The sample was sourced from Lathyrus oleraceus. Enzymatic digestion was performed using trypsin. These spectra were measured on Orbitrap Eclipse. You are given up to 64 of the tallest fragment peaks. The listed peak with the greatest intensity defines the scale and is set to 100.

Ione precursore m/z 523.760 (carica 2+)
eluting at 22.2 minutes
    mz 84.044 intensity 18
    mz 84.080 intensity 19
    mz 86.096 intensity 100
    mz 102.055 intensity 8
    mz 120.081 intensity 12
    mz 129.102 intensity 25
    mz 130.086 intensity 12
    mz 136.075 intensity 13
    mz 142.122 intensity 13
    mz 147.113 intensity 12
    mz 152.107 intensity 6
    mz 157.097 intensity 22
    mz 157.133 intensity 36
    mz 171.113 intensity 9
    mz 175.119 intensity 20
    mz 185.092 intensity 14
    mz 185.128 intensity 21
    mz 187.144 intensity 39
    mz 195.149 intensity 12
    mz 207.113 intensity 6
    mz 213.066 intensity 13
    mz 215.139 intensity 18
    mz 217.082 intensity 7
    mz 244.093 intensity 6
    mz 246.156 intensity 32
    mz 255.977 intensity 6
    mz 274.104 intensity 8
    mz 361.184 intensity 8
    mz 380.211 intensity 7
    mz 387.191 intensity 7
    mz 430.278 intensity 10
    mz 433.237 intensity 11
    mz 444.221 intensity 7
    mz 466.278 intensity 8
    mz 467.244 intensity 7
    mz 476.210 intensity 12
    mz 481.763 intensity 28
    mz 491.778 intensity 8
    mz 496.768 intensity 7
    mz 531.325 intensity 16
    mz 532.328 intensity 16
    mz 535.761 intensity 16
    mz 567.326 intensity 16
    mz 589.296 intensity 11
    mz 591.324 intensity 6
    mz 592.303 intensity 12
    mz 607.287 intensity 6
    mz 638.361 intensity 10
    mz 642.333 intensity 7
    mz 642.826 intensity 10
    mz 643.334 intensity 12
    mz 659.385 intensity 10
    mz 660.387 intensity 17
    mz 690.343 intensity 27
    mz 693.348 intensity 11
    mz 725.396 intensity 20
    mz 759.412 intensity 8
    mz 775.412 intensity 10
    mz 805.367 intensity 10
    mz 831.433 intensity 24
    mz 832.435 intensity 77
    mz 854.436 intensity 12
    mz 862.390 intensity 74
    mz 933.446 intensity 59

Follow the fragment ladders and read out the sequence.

The precursor has m/z 523.760 and charge 2+, which gives a neutral mass of 1045.505 Da.

y ions, from the C-terminus, starting at water plus a proton (19.018):
y1 175.119: +156.101 = R
y2 246.156: +71.037 = A
y3 361.184: +115.028 = D
y4 476.210: +115.026 = D
y5 589.296: +113.086 = L/I
y6 690.343: +101.047 = T
y7 805.367: +115.024 = D
y8 862.390: +57.023 = G
Gap between the last y ion and the whole peptide (MH+): 184.12 = tentatively A + L/I, order unknown

Putting the steps together: (184.12 Da)GDTLDDAR. This is not a full sequence. Any L could be I.

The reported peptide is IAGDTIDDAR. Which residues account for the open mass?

IA accounts for the 184.12 gap (calc. 184.121).
Peptide mass: 1045.504 Da (calculated).

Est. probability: 99%
Fragment annotation: y1 (175.12) | y2 (246.16) | y3 (361.18) | y4 (476.21) | y5 (589.30) | y6 (690.34) | y7 (805.37) | y8 (862.39) | b2 (185.13) | a2 (157.13) | internal-AGD (244.09) | internal-GDT (274.10) | internal-GDTI (387.19) | L/I immonium (86.10)